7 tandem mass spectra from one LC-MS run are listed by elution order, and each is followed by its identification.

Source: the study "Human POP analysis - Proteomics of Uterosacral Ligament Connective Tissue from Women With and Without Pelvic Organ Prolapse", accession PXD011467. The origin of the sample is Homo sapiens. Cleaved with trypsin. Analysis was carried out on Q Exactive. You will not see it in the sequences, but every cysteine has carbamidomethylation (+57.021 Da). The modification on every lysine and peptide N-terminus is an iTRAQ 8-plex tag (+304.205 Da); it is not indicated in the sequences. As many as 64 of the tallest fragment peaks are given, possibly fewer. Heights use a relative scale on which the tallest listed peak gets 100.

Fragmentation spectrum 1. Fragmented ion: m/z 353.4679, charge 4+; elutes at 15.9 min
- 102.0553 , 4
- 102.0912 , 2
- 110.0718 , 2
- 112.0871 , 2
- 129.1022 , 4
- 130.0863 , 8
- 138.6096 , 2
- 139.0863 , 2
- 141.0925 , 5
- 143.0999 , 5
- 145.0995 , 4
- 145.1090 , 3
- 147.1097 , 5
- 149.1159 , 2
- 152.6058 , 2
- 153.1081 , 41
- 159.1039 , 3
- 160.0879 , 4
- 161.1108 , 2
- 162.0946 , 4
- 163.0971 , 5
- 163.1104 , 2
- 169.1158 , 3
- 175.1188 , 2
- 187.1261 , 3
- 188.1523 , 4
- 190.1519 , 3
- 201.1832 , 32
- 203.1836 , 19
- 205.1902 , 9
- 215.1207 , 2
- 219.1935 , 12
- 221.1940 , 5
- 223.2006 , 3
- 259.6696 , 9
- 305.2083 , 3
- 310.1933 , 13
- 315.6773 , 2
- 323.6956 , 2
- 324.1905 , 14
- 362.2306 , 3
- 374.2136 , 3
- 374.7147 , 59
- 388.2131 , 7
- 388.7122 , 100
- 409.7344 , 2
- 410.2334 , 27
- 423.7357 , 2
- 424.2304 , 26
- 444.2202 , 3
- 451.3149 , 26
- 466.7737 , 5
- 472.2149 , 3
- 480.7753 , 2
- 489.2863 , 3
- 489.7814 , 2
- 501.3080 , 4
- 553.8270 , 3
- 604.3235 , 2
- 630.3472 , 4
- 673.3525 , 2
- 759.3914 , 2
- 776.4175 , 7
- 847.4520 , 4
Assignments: [(451.3149, "y1+"), (362.2306, "b1+"), (259.6696, "b2++"), (324.1905, "b3++"), (776.4175, "b4+"), (388.7122, "b4++"), (847.4520, "b5+"), (424.2304, "b5++"), (480.7753, "b6++"), (501.3080, "b2-NH3+"), (630.3472, "b3-NH3+"), (315.6773, "b3-NH3++"), (759.3914, "b4-NH3+"), (102.0553, "Imm-E"), (112.0871, "Imm-R-NH3"), (305.2083, "cleaved tag")]
Proposed sequence: GREEAIK
Match confidence: 99%
Modified residues: only the fixed ones | Calculated mass: 1409.8452 Da | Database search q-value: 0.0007 | Protein match: Myosin-11 (MYH11, P35749) | Residues the ladder does not order: none

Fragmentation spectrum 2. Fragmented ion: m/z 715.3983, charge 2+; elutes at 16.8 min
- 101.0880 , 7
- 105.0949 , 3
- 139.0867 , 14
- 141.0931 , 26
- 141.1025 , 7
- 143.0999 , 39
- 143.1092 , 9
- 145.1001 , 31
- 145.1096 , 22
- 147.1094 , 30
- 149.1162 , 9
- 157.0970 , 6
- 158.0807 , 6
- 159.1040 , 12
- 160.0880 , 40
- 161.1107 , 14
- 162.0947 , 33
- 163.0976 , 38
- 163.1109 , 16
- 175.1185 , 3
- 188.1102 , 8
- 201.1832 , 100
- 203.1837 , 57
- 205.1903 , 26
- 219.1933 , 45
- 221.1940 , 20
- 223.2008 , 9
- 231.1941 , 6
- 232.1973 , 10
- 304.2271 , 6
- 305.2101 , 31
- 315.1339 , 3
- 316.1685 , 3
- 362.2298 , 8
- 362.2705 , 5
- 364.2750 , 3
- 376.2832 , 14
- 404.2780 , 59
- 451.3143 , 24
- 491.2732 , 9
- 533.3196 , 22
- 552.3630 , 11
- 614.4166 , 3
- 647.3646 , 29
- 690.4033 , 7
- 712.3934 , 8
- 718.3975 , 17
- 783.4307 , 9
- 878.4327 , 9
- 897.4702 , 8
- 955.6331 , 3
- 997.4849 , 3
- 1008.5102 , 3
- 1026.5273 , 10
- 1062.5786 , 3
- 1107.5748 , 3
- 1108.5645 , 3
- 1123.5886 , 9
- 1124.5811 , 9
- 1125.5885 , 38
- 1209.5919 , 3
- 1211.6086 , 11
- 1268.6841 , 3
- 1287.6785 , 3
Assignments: [(451.3143, "y1+"), (552.3630, "y2+"), (712.3934, "y3+"), (783.4307, "y4+"), (897.4702, "y5+"), (1026.5273, "y6+"), (404.2780, "b1+"), (533.3196, "b2+"), (647.3646, "b3+"), (718.3975, "b4+"), (878.4327, "b5+"), (1008.5102, "y6-H2O+"), (376.2832, "a1+"), (690.4033, "a4+"), (305.2101, "cleaved tag")]
Proposed sequence: VENACTK
Match confidence: 99%
Modified residues: only the fixed ones | Calculated mass: 1428.7856 Da | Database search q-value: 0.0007 | Protein match: Vinculin (VCL, P18206) | Residues the ladder does not order: none

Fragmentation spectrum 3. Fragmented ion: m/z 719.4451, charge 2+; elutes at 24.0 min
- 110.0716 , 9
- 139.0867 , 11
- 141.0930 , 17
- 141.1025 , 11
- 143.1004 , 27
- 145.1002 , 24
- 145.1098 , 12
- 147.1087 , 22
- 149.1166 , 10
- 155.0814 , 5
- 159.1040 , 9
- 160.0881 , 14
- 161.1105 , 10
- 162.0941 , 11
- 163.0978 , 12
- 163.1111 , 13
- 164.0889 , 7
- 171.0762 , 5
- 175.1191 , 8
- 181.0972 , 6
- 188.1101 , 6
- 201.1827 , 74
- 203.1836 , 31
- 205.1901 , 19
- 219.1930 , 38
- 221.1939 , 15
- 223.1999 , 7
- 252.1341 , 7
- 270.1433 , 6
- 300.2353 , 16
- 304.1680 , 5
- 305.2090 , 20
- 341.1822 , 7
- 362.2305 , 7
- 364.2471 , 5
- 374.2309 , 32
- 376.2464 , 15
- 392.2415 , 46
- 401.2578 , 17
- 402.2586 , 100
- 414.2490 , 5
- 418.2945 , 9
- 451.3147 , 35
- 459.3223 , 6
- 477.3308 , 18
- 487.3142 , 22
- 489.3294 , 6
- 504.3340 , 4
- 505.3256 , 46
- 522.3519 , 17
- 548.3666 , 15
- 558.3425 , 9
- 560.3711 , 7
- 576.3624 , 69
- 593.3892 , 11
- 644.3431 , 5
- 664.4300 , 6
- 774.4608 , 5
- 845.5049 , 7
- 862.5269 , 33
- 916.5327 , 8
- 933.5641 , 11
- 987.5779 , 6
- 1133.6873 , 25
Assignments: [(451.3147, "y1+"), (522.3519, "y2+"), (593.3892, "y3+"), (664.4300, "y4+"), (862.5269, "y6+"), (933.5641, "y7+"), (392.2415, "b1+"), (505.3256, "b2+"), (576.3624, "b3+"), (774.4608, "b5+"), (845.5049, "b6+"), (916.5327, "b7+"), (987.5779, "b8+"), (374.2309, "y5-H2O++"), (487.3142, "b2-H2O+"), (364.2471, "a1+"), (477.3308, "a2+"), (548.3666, "a3+"), (252.1341, "internal-APT-H2O"), (270.1433, "internal-APT"), (341.1822, "internal-APTA"), (305.2090, "cleaved tag")]
Proposed sequence: SLAPTAAAK
Match confidence: 99%
Modified residues: only the fixed ones | Calculated mass: 1436.8812 Da | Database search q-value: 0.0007 | Protein match: Inter-alpha-trypsin inhibitor heavy chain H2 (ITIH2, P19823) | Residues the ladder does not order: P4-T5

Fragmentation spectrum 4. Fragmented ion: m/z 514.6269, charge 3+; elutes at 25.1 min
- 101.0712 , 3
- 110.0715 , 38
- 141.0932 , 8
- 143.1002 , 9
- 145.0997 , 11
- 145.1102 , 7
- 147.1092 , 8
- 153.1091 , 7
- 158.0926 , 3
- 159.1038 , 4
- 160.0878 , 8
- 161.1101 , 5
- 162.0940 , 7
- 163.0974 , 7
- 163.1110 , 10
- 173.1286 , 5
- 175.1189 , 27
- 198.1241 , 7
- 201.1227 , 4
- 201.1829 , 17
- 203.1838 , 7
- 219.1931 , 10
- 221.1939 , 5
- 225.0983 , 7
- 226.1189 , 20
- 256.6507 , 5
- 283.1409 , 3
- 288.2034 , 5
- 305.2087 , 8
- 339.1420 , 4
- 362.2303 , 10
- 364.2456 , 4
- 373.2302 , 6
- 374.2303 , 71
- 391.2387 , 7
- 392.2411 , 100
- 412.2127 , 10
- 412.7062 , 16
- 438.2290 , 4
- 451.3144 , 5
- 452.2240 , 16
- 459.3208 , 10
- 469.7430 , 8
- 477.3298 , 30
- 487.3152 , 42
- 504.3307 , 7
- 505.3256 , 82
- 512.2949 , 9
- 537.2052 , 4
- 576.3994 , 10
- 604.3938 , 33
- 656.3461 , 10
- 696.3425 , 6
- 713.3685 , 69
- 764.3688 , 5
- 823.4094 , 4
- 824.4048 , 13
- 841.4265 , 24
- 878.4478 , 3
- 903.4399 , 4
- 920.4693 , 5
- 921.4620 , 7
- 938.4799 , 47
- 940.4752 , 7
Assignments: [(175.1189, "y1+"), (288.2034, "y2+"), (512.2949, "y4+"), (256.6507, "y4++"), (656.3461, "y6+"), (713.3685, "y7+"), (841.4265, "y8+"), (938.4799, "y9+"), (469.7430, "y9++"), (392.2411, "b1+"), (505.3256, "b2+"), (604.3938, "b3+"), (158.0926, "y1-NH3+"), (696.3425, "y7-NH3+"), (823.4094, "y8-H2O+"), (824.4048, "y8-NH3+"), (412.2127, "y8-H2O++"), (412.7062, "y8-NH3++"), (920.4693, "y9-H2O+"), (487.3152, "b2-H2O+"), (364.2456, "a1+"), (477.3298, "a2+"), (576.3994, "a3+"), (173.1286, "internal-SL-CO"), (198.1241, "internal-PQ-CO"), (201.1227, "internal-SL"), (225.0983, "internal-SH"), (226.1189, "internal-PQ"), (283.1409, "internal-PQG"), (339.1420, "internal-GGSH"), (101.0712, "Imm-Q"), (110.0715, "Imm-H")]
Proposed sequence: SIVPQGGSHSLR
Match confidence: 99%
Modified residues: only the fixed ones | Calculated mass: 1540.8628 Da | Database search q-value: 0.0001 | Protein match: Basement membrane-specific heparan sulfate proteoglycan core protein (HSPG2, P98160) | Residues the ladder does not order: G7-S8, H9-S10

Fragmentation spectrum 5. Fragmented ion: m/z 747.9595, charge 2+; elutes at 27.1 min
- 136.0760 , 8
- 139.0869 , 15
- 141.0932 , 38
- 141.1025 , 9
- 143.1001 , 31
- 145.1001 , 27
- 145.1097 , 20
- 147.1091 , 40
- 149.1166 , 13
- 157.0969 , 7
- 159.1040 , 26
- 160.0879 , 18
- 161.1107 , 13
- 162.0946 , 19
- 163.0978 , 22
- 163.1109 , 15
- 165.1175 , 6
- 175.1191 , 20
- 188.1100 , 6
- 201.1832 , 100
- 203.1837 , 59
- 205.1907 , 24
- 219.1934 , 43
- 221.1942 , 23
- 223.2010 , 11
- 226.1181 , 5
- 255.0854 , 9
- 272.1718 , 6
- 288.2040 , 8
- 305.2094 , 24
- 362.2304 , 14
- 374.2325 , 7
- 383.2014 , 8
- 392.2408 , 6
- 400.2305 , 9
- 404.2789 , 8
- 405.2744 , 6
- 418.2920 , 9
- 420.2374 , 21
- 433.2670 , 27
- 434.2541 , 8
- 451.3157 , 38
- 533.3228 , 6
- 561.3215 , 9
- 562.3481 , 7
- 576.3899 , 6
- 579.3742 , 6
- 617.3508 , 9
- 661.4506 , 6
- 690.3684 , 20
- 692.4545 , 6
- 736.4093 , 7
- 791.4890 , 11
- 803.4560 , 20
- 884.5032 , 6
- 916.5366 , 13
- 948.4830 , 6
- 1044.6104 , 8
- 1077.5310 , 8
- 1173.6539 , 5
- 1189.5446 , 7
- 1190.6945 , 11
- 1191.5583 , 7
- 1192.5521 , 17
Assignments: [(451.3157, "y1+"), (579.3742, "y2+"), (692.4545, "y3+"), (433.2670, "b1+"), (561.3215, "b2+"), (690.3684, "b3+"), (803.4560, "b4+"), (916.5366, "b5+"), (1044.6104, "b6+"), (562.3481, "y2-NH3+"), (405.2744, "a1+"), (533.3228, "a2+"), (305.2094, "cleaved tag")]
Proposed sequence: QQELIQK
Match confidence: 99%
Modified residues: only the fixed ones | Calculated mass: 1493.9027 Da | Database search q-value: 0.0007 | Protein match: ATP-dependent DNA helicase Q1 (RECQL, P46063) | Residues the ladder does not order: none

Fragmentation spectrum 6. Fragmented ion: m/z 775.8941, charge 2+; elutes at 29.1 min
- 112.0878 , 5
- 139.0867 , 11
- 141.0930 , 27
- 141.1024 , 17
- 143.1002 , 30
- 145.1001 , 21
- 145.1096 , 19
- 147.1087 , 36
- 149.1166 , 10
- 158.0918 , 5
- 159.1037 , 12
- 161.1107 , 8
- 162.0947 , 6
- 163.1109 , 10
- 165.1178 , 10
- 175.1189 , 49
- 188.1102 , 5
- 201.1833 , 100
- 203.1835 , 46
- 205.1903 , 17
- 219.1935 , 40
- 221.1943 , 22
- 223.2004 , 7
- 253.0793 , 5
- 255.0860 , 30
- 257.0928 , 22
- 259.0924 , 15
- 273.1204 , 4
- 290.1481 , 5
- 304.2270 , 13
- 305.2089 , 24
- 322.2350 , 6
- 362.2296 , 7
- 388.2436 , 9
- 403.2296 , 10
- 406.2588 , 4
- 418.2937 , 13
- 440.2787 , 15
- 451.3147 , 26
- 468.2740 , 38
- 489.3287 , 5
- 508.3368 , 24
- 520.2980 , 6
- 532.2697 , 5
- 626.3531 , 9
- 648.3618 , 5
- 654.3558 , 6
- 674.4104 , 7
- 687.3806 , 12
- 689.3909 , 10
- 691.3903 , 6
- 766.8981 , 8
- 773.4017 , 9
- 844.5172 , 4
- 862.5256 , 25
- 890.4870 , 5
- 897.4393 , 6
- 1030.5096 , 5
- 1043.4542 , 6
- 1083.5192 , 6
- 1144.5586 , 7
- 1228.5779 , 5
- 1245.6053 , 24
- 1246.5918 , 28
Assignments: [(451.3147, "y1+"), (508.3368, "y2+"), (897.4393, "y5+"), (1083.5192, "y6+"), (468.2740, "b1+"), (654.3558, "b2+"), (1043.4542, "b5+"), (440.2787, "a1+"), (626.3531, "a2+"), (766.8981, "prec-H2O++")]
Proposed sequence: YWCNDGK
Match confidence: 90%
Modified residues: only the fixed ones | Calculated mass: 1549.7809 Da | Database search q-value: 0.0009 | Protein match: Lysozyme C (LYZ, P61626) | Residues the ladder does not order: C3-D5

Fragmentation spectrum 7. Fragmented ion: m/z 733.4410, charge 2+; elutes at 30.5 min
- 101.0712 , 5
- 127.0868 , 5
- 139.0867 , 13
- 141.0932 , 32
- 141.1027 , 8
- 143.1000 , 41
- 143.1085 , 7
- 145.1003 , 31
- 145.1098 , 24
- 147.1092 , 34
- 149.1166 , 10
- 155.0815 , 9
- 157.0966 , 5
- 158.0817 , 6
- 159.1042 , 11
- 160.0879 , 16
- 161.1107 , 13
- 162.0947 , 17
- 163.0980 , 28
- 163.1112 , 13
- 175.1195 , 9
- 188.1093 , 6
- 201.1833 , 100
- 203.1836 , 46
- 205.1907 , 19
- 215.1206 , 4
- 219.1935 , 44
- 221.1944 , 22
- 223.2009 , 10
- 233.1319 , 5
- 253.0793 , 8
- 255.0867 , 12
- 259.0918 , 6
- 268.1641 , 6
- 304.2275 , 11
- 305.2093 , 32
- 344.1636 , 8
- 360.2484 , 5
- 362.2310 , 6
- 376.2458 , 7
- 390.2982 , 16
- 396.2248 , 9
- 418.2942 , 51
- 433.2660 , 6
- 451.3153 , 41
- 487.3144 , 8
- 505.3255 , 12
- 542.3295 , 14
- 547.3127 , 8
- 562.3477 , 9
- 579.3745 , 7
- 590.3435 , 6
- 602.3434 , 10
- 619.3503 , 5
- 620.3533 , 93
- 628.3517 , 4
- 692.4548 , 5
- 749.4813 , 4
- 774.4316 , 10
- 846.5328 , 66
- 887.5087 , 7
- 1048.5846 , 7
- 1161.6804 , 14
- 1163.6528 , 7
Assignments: [(451.3153, "y1+"), (579.3745, "y2+"), (692.4548, "y3+"), (1048.5846, "y7+"), (418.2942, "b1+"), (590.3435, "b3+"), (774.4316, "b5+"), (887.5087, "b6+"), (390.2982, "a1+"), (562.3477, "a3+"), (101.0712, "Imm-Q"), (305.2093, "cleaved tag")]
Proposed sequence: LGDSPIQK
Match confidence: 90%
Modified residues: only the fixed ones | Calculated mass: 1464.8762 Da | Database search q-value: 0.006 | Protein match: Baculoviral IAP repeat-containing protein 2 (BIRC2, Q13490) | Residues the ladder does not order: G2-D3, S4-P5